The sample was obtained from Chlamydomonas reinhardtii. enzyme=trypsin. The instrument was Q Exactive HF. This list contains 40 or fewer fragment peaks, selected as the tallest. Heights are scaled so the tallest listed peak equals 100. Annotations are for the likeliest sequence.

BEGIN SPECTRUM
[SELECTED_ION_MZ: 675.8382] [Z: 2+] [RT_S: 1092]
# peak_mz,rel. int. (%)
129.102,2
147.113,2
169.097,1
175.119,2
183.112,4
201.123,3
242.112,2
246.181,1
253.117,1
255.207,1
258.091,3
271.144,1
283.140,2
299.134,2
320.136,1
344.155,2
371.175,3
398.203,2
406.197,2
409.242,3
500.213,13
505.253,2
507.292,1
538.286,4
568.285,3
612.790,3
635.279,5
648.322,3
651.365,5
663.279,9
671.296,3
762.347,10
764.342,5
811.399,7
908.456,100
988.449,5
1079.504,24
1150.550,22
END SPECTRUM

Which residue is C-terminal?
K (lysine).

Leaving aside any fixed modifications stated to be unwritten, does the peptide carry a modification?
Yes. Reportable: carbamidomethylation on C7.

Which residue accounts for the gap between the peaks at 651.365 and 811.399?
A residue mass of 160.031, that of cysteine (C) with carbamidomethylation, matches the observed gap of 160.034.

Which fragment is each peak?
147.113 y1 +K | 246.181 y2 +V | 409.242 y3 +Y | 538.286 y4 +E | 651.365 y5 +I | 811.399 y6 +C(+57.02) | 406.197 y6^2 | 908.456 y7 +P | 1079.504 y9 +GN | 1150.550 y10 +A | 201.123 b2 +VT | 129.102 y1-H2O | 183.112 b2-H2O | 258.091 internal PC(+57.02) | 344.155 internal TAGN | 371.175 internal PC(+57.02)I | 500.213 internal PC(+57.02)IE | 663.279 internal PC(+57.02)IEY | 762.347 internal PC(+57.02)IEYV

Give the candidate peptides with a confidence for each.
VTAGNPC(+57.02)IEYVK
Confidence: 99%
Also possible: none